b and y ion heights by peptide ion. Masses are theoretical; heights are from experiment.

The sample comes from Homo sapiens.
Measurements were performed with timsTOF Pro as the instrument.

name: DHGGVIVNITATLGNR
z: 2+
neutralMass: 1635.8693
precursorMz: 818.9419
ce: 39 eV
mass_to_charge: [367.136, 466.204, 560.315, 631.352, 678.357, 732.400, 792.400, 845.484, 959.527, 1058.595, 1171.679, 1291.700, 1327.769, 1462.765]
RelativeIntensity: [55.66, 100.00, 22.66, 64.55, 5.91, 20.69, 30.05, 35.96, 32.52, 32.03, 23.16, 29.57, 11.82, 14.28]
ion: ["b4", "b5", "y5", "y6", "b7", "y7", "b8", "y8", "y9", "y10", "y11", "b13", "y13", "b15"]

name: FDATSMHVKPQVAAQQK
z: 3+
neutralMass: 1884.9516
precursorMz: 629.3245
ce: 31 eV
mass_to_charge: [263.103, 275.171, 334.140, 403.230, 435.187, 435.246, 474.267, 499.293, 522.219, 545.304, 548.827, 617.357, 621.800, 644.373, 671.335, 682.877, 706.853, 726.393, 742.372, 772.431, 776.917, 790.319, 806.401, 812.435, 869.484, 869.949, 870.430, 889.387, 997.579, 1017.482, 1096.647, 1233.706, 1364.747, 1483.736]
RelativeIntensity: [59.03, 26.32, 12.95, 8.50, 11.42, 27.15, 21.86, 23.82, 18.10, 100.00, 19.08, 46.51, 11.00, 15.88, 16.15, 35.11, 13.51, 71.29, 5.15, 15.45, 62.79, 16.71, 7.52, 62.79, 60.74, 73.68, 14.76, 25.90, 44.29, 17.13, 7.94, 6.54, 1.25, 7.24]
ion: ["b2", "y2", "b3", "y3", "b4", "y8^2", "y4", "y9^2", "b5", "y5", "y10^2", "y11^2", "b11^2", "y6", "b12^2", "y12^2", "b13^2", "y13^2", "b14^2", "y7", "y14^2", "b7", "b15^2", "y15^2", "y8", "y16^2", "b16^2", "b8", "y9", "b9", "y10", "y11", "y12", "b14"]

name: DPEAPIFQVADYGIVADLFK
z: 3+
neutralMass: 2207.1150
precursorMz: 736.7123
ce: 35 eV
mass_to_charge: [294.181, 342.130, 407.265, 510.219, 522.292, 593.329, 623.304, 692.398, 770.372, 805.482, 862.503, 898.430, 997.499, 1140.594, 1211.631]
RelativeIntensity: [58.40, 58.40, 52.78, 53.42, 52.78, 38.50, 60.89, 100.00, 54.64, 72.66, 50.29, 49.07, 37.26, 28.56, 31.67]
ion: ["y2", "b3", "y3", "b5", "y4", "y5", "b6", "y6", "b7", "y7", "y8", "b8", "b9", "y10", "y11"]

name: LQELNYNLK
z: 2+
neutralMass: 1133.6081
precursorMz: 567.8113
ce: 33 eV
mass_to_charge: [242.150, 260.197, 371.193, 374.240, 537.303, 598.320, 651.346, 761.383, 764.430, 893.473, 988.510, 1021.531]
RelativeIntensity: [60.60, 11.18, 78.81, 57.67, 66.46, 51.17, 91.75, 60.60, 93.51, 100.00, 38.82, 24.71]
ion: ["b2", "y2", "b3", "y3", "y4", "b5", "y5", "b6", "y6", "y7", "b8", "y8"]

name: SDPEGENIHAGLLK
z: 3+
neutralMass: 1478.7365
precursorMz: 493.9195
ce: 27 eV
mass_to_charge: [501.340, 526.298, 590.820, 638.398, 639.346, 751.482, 865.525, 994.568, 1051.589, 1180.632]
RelativeIntensity: [50.29, 50.88, 36.57, 54.30, 68.55, 100.00, 13.71, 10.28, 38.87, 26.29]
ion: ["y5", "y10^2", "y11^2", "y6", "y12^2", "y7", "y8", "y9", "y10", "y11"]

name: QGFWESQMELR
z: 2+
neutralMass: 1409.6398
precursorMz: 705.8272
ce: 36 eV
mass_to_charge: [333.156, 519.235, 548.286, 676.345, 763.377, 892.419, 1078.499, 1225.567]
RelativeIntensity: [99.02, 73.54, 71.58, 31.37, 81.40, 87.26, 78.42, 100.00]
ion: ["b3", "b4", "y4", "y5", "y6", "y7", "y8", "y9"]

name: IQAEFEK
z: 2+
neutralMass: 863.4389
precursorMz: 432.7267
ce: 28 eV
mass_to_charge: [276.155, 313.187, 423.224, 552.266, 623.304, 751.362]
RelativeIntensity: [39.53, 28.25, 32.23, 34.55, 100.00, 49.17]
ion: ["y2", "b3", "y3", "y4", "y5", "y6"]

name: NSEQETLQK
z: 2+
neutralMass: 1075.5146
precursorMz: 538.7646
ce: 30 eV
mass_to_charge: [275.171, 388.255, 489.303, 588.226, 618.346, 746.404, 875.447, 962.479]
RelativeIntensity: [8.70, 52.20, 100.00, 47.83, 52.20, 67.82, 69.58, 53.03]
ion: ["y2", "y3", "y4", "b5", "y5", "y6", "y7", "y8"]

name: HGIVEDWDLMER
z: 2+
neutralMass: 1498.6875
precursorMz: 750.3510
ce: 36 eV
mass_to_charge: [308.172, 407.240, 435.202, 536.283, 548.286, 651.310, 849.392, 952.416, 1093.462, 1192.530, 1305.614, 1362.636]
RelativeIntensity: [86.28, 79.39, 38.16, 49.61, 55.71, 44.26, 100.00, 55.71, 77.88, 46.56, 39.70, 27.49]
ion: ["b3", "b4", "y3", "b5", "y4", "b6", "y6", "b8", "y8", "y9", "y10", "y11"]

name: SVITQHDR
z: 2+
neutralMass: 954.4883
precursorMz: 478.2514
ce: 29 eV
mass_to_charge: [290.146, 401.239, 427.205, 555.263, 656.311, 769.395, 868.464]
RelativeIntensity: [10.77, 34.25, 20.72, 37.57, 100.00, 57.71, 22.38]
ion: ["y2", "b4", "y3", "y4", "y5", "y6", "y7"]

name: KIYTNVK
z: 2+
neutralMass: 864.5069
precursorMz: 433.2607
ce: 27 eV
mass_to_charge: [246.181, 461.272, 506.297, 620.340, 624.335, 719.409, 737.419]
RelativeIntensity: [96.39, 39.09, 50.93, 86.38, 100.00, 57.28, 72.71]
ion: ["y2", "y4", "b4", "b5", "y5", "b6", "y6"]

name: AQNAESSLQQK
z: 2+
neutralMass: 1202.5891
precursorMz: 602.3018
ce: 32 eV
mass_to_charge: [314.146, 385.183, 403.230, 514.226, 516.314, 603.346, 690.378, 801.374, 819.421, 890.458, 1004.501, 1057.491]
RelativeIntensity: [75.83, 100.00, 25.81, 50.00, 90.33, 61.28, 93.55, 53.22, 37.08, 45.70, 19.90, 15.59]
ion: ["b3", "b4", "y3", "b5", "y4", "y5", "y6", "b8", "y7", "y8", "y9", "b10"]

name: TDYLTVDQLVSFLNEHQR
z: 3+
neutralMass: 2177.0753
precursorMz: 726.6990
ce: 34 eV
mass_to_charge: [380.145, 493.229, 569.279, 594.277, 621.833, 683.322, 792.910, 843.434, 943.474, 981.508, 1030.506, 1129.575]
RelativeIntensity: [41.46, 62.60, 82.91, 65.04, 74.80, 61.77, 100.00, 71.53, 67.48, 69.09, 65.87, 58.54]
ion: ["b3", "b4", "y4", "b5", "y10^2", "y5", "y13^2", "y14^2", "y7", "y16^2", "y8", "y9"]

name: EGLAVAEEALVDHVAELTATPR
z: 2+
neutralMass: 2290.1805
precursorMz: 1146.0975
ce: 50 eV
mass_to_charge: [371.193, 444.257, 470.261, 670.341, 787.431, 799.383, 858.468, 870.420, 957.536, 983.504, 1082.573, 1209.622, 1492.812, 1621.854]
RelativeIntensity: [67.92, 100.00, 52.25, 67.19, 7.46, 64.16, 63.43, 32.84, 47.02, 42.53, 58.20, 14.18, 61.18, 23.88]
ion: ["b4", "y4", "b5", "b7", "y7", "b8", "y8", "b9", "y9", "b10", "b11", "y11", "y14", "y15"]